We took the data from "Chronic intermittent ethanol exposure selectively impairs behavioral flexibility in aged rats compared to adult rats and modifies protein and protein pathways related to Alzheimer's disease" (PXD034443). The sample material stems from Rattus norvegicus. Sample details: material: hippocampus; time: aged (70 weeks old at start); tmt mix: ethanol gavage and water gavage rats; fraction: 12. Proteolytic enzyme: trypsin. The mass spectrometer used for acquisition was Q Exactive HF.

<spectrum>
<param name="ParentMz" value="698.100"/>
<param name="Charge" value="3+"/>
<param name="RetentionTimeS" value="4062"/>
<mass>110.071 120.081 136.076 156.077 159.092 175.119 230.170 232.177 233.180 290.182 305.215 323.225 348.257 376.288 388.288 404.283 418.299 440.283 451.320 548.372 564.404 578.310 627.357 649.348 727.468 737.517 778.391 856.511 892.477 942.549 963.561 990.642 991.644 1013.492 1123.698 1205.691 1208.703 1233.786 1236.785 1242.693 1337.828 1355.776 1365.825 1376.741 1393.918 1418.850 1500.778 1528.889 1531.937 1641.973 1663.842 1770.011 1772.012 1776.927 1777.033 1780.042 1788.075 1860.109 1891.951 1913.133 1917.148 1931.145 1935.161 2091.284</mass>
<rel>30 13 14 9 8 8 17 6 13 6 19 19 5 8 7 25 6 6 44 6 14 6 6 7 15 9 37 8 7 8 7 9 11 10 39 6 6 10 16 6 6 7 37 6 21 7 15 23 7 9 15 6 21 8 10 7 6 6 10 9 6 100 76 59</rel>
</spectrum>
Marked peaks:
mz,ion
136.076,Y immonium
305.215,tag ion
451.320,y1
564.404,y2
727.468,y3
737.517,b1
856.511,y4
991.644,b4-NH3
1123.698,b5
1236.785,b6
1242.693,y8
1337.828,a7
1355.776,y9
1365.825,b7
1528.889,b8
1641.973,b9
Best hit: [+304.2071]-K[+304.2071]LGTDLEYLK[+304.2071] [99%]
Mods: a TMTpro tag on the N-terminus, a TMTpro tag on K1 and a TMTpro tag on K10
Molecular formula: C78[13C]21H165N15[15N]6O26
Share of listed intensity explained: 28%
Protein match: UDP-N-acetylglucosamine--peptide N-acetylglucosaminyltransferase 110 kDa subunit (Ogt, P56558)
Termini: one end was not made by the enzyme
Residues the ladder does not order: G3-D5